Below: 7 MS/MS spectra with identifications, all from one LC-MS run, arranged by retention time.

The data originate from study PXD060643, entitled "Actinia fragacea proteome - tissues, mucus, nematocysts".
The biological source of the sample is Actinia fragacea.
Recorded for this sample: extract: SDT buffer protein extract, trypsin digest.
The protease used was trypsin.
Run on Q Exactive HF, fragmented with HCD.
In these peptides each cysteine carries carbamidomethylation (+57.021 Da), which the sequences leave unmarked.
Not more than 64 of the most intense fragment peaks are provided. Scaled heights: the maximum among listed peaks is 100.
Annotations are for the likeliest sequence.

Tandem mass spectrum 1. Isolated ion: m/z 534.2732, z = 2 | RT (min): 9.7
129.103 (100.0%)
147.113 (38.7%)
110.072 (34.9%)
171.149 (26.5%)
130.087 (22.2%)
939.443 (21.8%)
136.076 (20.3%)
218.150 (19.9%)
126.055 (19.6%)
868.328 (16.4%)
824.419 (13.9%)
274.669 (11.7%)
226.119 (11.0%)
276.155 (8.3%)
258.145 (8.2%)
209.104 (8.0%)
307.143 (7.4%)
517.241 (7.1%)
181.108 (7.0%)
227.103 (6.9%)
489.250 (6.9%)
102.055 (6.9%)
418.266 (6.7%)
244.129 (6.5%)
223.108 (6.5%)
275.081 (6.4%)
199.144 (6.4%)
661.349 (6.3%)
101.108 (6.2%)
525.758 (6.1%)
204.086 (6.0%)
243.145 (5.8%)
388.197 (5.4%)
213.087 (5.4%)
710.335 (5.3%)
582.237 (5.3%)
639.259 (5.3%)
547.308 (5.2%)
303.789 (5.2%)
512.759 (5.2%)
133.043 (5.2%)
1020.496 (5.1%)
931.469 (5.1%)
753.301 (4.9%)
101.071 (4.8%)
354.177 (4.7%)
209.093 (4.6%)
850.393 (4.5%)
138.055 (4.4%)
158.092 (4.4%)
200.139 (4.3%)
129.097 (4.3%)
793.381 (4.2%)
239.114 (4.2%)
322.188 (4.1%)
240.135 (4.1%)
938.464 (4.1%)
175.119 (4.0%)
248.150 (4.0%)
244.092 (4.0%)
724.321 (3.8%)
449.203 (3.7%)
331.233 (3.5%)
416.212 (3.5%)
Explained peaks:
- 147.11: y1 +K
- 218.15: y2 +A
- 331.23: y3 +L
- 418.27: y4 +S
- 547.31: y5 +E
- 661.35: y6 +N
- 824.42: y7 +Y
- 939.44: y8 +D
- 244.13: b2 +KD
- 850.39: b7
- 129.10: y1-H2O
- 130.09: y1-NH3
- 200.14: y2-H2O
- 226.12: b2-H2O
- 227.10: b2-NH3
- 101.11: a1
- 525.76: prec-NH3++
- 102.06: imm E
- 136.08: imm Y
Possible identities: {"KDYNESLAK": "almost certain"}

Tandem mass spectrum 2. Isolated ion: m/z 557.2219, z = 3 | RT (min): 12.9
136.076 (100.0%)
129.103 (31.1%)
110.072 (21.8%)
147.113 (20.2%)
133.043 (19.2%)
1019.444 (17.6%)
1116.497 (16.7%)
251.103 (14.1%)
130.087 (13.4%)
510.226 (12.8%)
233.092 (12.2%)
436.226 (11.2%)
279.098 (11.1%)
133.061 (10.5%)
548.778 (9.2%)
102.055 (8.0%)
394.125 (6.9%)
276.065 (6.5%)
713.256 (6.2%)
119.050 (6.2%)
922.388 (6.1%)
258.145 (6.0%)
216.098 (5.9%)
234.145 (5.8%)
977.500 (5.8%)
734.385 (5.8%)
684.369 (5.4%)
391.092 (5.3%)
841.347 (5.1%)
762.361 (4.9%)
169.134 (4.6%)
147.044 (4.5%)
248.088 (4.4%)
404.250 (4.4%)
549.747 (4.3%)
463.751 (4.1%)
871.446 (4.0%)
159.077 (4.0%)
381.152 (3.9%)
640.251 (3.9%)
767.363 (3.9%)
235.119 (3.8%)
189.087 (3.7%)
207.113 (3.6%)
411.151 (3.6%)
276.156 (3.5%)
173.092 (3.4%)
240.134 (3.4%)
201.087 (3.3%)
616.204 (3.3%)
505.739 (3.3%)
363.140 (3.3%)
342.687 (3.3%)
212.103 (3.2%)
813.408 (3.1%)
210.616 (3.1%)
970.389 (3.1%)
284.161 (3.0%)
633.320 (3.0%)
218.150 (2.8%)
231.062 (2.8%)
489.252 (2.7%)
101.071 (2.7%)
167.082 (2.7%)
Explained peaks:
- 147.11: y1 +K
- 276.16: y2 +E
- 404.25: y3 +K
- 633.32: y5 +ND
- 762.36: y6 +E
- 922.39: y7 +C
- 1019.44: y8 +P
- 510.23: y8++
- 1116.50: y9 +P
- 279.10: b2 +YD
- 394.13: b3 +D
- 129.10: y1-H2O
- 130.09: y1-NH3
- 258.15: y2-H2O
- 549.75: y9-H2O++
- 251.10: a2
- 231.06: internal DD
- 276.07: internal DC
- 391.09: internal DDC
- 616.20: internal PCEND
- 713.26: internal PPCEND
- 102.06: imm E
- 133.04: imm C(cam)
- 136.08: imm Y
Possible identities: {"YDDCPPCENDKEK": "almost certain"}

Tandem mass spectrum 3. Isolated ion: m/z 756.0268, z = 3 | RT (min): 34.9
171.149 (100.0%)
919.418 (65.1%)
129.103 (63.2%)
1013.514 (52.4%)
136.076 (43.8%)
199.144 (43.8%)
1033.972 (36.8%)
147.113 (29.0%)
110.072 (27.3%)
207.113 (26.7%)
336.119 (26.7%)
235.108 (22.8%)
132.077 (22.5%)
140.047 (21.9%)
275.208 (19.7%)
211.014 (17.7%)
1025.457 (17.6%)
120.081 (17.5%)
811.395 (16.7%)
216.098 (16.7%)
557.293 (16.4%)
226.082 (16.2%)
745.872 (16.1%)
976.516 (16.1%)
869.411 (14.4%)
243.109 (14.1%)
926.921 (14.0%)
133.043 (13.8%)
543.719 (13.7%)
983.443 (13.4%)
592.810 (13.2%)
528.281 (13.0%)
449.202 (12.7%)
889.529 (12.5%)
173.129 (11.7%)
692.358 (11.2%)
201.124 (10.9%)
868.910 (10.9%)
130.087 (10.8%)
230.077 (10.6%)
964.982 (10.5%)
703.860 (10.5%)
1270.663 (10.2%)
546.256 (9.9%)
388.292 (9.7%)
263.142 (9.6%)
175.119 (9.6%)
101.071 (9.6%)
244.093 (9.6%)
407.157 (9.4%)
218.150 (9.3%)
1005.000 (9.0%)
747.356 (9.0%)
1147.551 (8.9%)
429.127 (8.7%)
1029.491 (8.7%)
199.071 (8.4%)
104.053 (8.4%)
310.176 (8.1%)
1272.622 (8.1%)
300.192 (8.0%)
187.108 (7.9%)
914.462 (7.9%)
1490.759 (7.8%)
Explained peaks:
- 147.11: y1 +K
- 275.21: y2 +K
- 388.29: y3 +I
- 889.53: y8
- 1270.66: y11 +DEH
- 1490.76: y13 +GY
- 745.87: y13++
- 811.40: y14++ +M
- 868.91: y15++ +D
- 983.44: y17++ +ND
- 1033.97: y18++ +T
- 199.14: b2 +VV
- 300.19: b3 +T
- 129.10: y1-H2O
- 130.09: y1-NH3
- 1025.46: y18-NH3++
- 171.15: a2
- 336.12: internal GYD
- 104.05: imm M
- 110.07: imm H
- 136.08: imm Y
- 869.41: y15++ 13C
Possible identities: {"VVTNDDMGYDEHSTEALIKK at M+1": "almost certain"}

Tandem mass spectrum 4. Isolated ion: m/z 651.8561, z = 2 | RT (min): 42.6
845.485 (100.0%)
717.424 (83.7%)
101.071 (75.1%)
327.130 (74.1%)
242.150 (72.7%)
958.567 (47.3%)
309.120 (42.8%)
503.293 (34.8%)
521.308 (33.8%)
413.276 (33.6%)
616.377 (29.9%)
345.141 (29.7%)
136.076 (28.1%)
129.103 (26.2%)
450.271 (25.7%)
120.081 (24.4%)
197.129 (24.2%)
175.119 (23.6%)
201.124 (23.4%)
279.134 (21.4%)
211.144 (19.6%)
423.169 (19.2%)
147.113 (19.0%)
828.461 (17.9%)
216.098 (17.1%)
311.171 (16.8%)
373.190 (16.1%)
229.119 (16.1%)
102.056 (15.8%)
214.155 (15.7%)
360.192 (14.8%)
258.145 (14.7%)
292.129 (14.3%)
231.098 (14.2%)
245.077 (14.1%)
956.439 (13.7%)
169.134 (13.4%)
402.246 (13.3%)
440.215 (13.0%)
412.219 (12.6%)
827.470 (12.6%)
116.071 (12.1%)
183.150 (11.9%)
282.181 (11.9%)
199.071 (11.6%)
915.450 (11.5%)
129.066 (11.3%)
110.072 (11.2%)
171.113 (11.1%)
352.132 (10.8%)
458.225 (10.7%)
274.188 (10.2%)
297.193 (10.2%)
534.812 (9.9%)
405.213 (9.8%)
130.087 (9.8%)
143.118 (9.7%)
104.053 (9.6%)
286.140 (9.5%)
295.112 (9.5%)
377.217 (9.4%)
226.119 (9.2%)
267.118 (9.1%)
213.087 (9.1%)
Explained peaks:
- 175.12: y1 +R
- 402.25: y3 +NL
- 503.29: y4 +T
- 616.38: y5 +L
- 717.42: y6 +T
- 845.49: y7 +Q
- 958.57: y8 +I
- 345.14: b3 +ESQ
- 458.23: b4 +I
- 827.47: y7-H2O
- 828.46: y7-NH3
- 534.81: y9-H2O++
- 199.07: b2-H2O
- 327.13: b3-H2O
- 440.22: b4-H2O
- 102.06: a1
- 101.07: imm Q
Possible identities: {"ESQIQTLTNLR": "almost certain"}

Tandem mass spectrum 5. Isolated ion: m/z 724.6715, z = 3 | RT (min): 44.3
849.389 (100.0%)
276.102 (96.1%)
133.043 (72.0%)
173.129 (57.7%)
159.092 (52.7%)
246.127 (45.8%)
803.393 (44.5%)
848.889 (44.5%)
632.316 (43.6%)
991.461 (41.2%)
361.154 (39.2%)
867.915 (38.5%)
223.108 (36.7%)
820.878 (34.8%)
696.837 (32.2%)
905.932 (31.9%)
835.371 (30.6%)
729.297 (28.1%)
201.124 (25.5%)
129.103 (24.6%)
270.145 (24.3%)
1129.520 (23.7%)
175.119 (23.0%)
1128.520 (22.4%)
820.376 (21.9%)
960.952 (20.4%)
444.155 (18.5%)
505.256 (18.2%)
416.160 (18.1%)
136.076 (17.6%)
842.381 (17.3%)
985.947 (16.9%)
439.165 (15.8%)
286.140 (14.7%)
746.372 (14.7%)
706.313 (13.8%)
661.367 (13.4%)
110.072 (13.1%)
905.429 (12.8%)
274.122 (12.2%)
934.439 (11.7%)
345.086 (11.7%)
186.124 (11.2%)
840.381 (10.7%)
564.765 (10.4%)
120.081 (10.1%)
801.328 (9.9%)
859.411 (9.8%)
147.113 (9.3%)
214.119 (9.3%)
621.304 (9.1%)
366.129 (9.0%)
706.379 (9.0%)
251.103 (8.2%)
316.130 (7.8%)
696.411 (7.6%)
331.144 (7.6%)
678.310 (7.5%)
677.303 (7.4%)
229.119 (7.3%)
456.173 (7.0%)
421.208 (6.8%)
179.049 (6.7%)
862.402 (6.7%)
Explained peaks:
- 175.12: y1 +R
- 505.26: y5
- 632.32: y12++
- 696.84: y13++ +E
- 746.37: y14++ +V
- 803.39: y15++ +N
- 867.92: y16++ +E
- 960.95: y17++ +W
- 251.10: b2 +SY
- 223.11: a2
- 286.14: internal PTS
- 331.14: internal AGAM
- 136.08: imm Y
- 159.09: imm W
Possible identities: {"SYWENVEPTSGRPYAGAMR at M+1": "highly likely"}

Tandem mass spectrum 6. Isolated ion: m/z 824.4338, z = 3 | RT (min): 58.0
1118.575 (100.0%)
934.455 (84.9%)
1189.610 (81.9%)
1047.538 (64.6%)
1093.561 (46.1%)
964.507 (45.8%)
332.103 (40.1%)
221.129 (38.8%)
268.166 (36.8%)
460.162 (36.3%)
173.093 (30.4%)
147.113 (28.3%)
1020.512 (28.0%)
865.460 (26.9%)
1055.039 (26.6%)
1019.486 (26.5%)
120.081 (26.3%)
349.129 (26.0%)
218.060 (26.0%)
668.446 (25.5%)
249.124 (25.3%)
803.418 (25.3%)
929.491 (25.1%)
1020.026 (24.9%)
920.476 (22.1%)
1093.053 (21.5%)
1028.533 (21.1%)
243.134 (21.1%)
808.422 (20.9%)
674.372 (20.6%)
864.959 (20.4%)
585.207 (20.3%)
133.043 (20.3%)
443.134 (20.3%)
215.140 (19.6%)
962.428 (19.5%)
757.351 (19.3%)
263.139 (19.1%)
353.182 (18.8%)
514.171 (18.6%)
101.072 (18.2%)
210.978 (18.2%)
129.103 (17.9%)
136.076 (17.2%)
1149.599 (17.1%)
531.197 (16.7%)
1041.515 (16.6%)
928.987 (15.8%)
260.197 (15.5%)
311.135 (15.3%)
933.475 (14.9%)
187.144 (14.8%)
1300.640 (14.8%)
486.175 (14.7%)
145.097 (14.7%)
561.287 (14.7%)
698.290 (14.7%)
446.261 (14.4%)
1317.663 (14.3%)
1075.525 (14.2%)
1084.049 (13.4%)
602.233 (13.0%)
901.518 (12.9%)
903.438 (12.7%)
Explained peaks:
- 147.11: y1 +K
- 260.20: y2 +L
- 901.52: y7
- 808.42: y13++
- 864.96: y14++ +I
- 928.99: y15++ +Q
- 964.51: y16++ +A
- 1028.53: y17++ +Q
- 1093.05: y18++ +E
- 1149.60: y19++ +I
- 173.09: b2 +AT
- 129.10: y1-H2O
- 920.48: y15-NH3++
- 1020.03: y17-NH3++
- 1084.05: y18-H2O++
- 268.17: b3-H2O
- 145.10: a2
- 101.07: imm Q
- 865.46: y14++ 13C
- 929.49: y15++ 13C
- 1093.56: y18++ 13C
Possible identities: {"ATIEQAQIELDELDRTQQQLK at M+1": "almost certain"}

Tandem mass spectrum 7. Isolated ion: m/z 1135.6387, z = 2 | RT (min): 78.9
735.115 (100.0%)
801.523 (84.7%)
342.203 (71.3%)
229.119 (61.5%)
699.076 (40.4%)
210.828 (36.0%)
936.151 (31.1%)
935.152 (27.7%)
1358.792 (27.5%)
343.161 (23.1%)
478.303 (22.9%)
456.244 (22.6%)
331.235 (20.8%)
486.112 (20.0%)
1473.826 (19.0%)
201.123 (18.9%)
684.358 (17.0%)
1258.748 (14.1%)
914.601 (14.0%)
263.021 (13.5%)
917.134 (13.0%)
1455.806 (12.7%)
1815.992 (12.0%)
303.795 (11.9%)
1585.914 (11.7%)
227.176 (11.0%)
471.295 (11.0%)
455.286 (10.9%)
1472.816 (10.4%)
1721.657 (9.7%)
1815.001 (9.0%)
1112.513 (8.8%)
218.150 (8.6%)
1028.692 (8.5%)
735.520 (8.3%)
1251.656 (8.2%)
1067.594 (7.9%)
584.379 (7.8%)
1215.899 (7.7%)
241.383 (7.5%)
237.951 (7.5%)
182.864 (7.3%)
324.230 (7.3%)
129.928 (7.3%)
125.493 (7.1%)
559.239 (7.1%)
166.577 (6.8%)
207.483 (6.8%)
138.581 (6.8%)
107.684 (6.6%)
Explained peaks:
- 218.15: y2 +AK
- 331.24: y3 +L
- 478.30: y4 +F
- 801.52: y7 +PLL
- 914.60: y8 +I
- 1358.79: y12
- 1585.91: y14 +LN
- 1815.00: y16 +ND
- 229.12: b2 +DI
- 342.20: b3 +L
- 455.29: b4 +L
- 684.36: b6 +ND
- 1455.81: y13-NH3
- 201.12: a2
- 227.18: internal IL
- 324.23: internal IIP
- 343.16: internal LND
- 456.24: internal LLND
- 471.30: internal PLLF
- 584.38: internal PLLFL
- 1815.99: y16 13C
Possible identities: {"DILLNDLNTDDIIPLLFLAK at M+1": "highly likely", "DILLNDLN(deam)TDDIIPLLFLAK": "less likely"}
A deamidated peptide is hard to tell from a heavier isotope of the unmodified one.